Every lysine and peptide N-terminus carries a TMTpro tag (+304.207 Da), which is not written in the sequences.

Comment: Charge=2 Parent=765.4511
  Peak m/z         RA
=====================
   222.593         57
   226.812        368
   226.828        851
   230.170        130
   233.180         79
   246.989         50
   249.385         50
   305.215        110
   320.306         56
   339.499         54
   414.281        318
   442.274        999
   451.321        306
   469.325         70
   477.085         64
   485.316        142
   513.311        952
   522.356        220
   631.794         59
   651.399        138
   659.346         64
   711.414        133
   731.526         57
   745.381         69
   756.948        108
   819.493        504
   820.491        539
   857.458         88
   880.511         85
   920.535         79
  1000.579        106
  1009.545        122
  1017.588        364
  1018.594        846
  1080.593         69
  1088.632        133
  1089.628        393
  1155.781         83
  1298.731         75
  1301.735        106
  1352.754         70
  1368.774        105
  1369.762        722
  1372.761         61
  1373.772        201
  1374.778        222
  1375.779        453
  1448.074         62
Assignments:
451.321	y1 +K
522.356	y2 +A
651.399	y3 +E
819.493	y5 +PA
920.535	y6 +T
1017.588	y7 +P
1088.632	y8 +A
442.274	b1 +H
513.311	b2 +A
711.414	b4 +PT
1000.579	y7-NH3
414.281	a1
485.316	a2
756.948	prec-NH3^2+
305.215	tag ion
Peptide call: HAPTPAEAK, 0.99
PTMs: only the fixed ones; Monoisotopic mass: 1528.8859 Da; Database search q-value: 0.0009; Order not shown by the fragments: P5-A6

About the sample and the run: Proteins were digested with trypsin. MS instrument: Orbitrap Fusion Lumos.